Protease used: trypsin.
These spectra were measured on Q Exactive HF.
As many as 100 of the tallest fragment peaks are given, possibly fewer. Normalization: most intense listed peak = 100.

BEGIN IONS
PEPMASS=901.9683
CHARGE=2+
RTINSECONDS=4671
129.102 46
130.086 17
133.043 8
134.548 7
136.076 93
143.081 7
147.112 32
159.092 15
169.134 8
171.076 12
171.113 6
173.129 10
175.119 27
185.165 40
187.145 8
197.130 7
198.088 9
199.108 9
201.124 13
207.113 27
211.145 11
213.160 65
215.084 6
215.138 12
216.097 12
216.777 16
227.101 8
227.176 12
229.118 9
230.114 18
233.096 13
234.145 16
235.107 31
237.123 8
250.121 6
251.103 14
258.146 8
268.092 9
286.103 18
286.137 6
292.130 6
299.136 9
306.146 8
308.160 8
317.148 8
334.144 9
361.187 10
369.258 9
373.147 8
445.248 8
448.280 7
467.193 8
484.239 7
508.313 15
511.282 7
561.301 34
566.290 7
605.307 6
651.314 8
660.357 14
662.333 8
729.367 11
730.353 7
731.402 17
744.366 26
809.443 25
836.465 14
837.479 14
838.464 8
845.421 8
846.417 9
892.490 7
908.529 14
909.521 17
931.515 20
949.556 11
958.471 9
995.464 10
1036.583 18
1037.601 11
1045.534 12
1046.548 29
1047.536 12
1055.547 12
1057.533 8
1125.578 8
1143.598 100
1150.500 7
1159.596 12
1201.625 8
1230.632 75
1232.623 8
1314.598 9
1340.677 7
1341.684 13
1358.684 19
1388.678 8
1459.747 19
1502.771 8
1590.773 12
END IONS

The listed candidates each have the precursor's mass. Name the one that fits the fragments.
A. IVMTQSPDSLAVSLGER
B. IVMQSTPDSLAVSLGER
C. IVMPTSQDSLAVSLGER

Final answer: A, IVMTQSPDSLAVSLGER. Totals of matched b and y ions: 15 for A, 12 for B and 11 for C.

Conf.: almost certain, 99%
What each peak is: 175.119 is y1; 361.187 is y3; 561.301 is y5; 660.357 is y6; 731.402 is y7; 931.515 is y9; 1046.548 is y10; 1143.598 is y11; 1230.632 is y12; 1358.684 is y13; 1459.747 is y14; 1590.773 is y15; 845.421 is y16++; 213.160 is b2; 445.248 is b4; 1340.677 is y13-H2O; 1341.684 is y13-NH3; 1125.578 is b11-H2O; 185.165 is a2; 258.146 is AVS internal; 299.136 is TQS-H2O internal; 317.148 is TQS internal; 484.239 is PDSLA internal